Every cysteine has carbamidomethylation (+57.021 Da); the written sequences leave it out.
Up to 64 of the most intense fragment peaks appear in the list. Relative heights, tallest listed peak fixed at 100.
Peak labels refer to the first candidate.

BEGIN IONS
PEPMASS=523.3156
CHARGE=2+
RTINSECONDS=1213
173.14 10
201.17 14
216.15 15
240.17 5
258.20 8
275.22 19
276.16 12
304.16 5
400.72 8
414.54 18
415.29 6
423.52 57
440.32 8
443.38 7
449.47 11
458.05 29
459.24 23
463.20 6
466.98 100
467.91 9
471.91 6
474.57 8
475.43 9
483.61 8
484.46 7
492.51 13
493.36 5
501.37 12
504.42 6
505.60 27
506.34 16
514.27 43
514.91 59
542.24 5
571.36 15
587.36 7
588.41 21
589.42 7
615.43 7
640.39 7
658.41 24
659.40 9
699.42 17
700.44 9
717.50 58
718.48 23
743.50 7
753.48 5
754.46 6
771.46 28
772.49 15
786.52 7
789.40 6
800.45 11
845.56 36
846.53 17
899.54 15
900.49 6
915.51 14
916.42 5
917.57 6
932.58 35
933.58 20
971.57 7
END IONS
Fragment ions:
- y2 +KK, 275.22
- y5 +EAI, 588.41
- y6 +E, 717.50
- y7 +K, 845.56
- y7 2+, 423.52
- y8 +S, 932.58
- y8 2+, 466.98
- b2 +LS, 201.17
- b5 +KEE, 587.36
- b6 +A, 658.41
- b7 +I, 771.46
- b8 +K, 899.54
- y2-NH3, 258.20
- y5-NH3, 571.36
- y6-H2O, 699.42
- y8-NH3, 915.51
- b4-H2O, 440.32
- b6-H2O, 640.39
- b7-H2O, 753.48
- b7-NH3, 754.46
- a2, 173.14
- a7, 743.50
- precursor-H2O 2+, 514.27
- y5 13C, 589.42
- b6 13C, 659.40
- y6 13C, 718.48
- b7 13C, 772.49
- y7 13C, 846.53
- b8 13C, 900.49
- y8-NH3 13C, 916.42
- y8 13C, 933.58
Peptide: LSKEEAIKK 99%
Molecular formula: C46H84N12O15
Monoisotopic mass: 1044.6179 Da
Precursor error: -1.2 ppm
Matched intensity: 63%
Residues whose order the peaks leave open: none

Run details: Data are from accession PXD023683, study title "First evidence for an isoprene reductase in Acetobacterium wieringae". Experimental condition: organism: enrichment culture (Acetobacterium wieringae and Comamonas sp.); material: cells; medium: H2/bicarbonate minimal medium; treatment: isoprene; time: 10 days. Proteolytic enzyme: trypsin. Spectra from Orbitrap Fusion Lumos, fragmentation method HCD. Fragments were measured at unit resolution, so match them within 0.5 m/z.